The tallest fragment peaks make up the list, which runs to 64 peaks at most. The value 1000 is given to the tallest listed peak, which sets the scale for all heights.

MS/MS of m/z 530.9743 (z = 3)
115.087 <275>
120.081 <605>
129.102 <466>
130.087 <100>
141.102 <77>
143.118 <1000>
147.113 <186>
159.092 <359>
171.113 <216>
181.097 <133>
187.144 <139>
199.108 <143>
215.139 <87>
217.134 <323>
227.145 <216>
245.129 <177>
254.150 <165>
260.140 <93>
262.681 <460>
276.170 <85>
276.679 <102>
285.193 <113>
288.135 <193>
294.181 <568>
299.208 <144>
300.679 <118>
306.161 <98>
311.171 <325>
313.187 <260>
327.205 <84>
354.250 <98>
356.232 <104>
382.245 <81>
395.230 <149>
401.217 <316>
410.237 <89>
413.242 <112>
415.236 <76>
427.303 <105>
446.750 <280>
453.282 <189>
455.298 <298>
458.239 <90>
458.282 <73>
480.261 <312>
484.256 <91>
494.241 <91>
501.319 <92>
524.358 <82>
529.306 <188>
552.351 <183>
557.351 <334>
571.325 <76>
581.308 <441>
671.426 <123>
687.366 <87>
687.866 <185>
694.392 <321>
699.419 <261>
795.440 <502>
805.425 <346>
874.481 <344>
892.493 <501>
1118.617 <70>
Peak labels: 147.11 y1+; 294.18 y2+; 480.26 y3+; 581.31 y4+; 694.39 y5+; 795.44 y6+; 892.49 y7+; 446.75 y7++; 171.11 b1+; 299.21 b2+; 356.23 b3+; 455.30 b4+; 552.35 b5+; 276.68 b5++; 699.42 b6+; 129.10 y1-H2O+; 130.09 y1-NH3+; 276.17 y2-H2O+; 874.48 y7-H2O+; 141.10 b2-H2O++; 143.12 a1+; 427.30 a4+; 524.36 a5+; 671.43 a6+; 181.10 internal PT-H2O; 187.14 internal TL-CO; 199.11 internal PT; 215.14 internal TL; 217.13 internal PF-CO; 245.13 internal PF; 254.15 internal GVP; 260.14 internal TW-CO; 285.19 internal KGV; 288.14 internal TW; 382.25 internal KGVP; 401.22 internal LTW; 413.24 internal PTLT; 120.08 imm. F; 159.09 imm. W
Sequence: (+57.02)-IKGVPFPTLTWFK
Estimated confidence: likely, 80%
Other possibilities: nothing close
Measured neutral mass: 1589.901 Da

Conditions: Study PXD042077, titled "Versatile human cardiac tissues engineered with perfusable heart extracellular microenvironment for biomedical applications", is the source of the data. Species of origin: Sus scrofa domesticus. Peptides were generated by digestion with trypsin. Fragmentation by HCD; spectra measured on Q Exactive HF.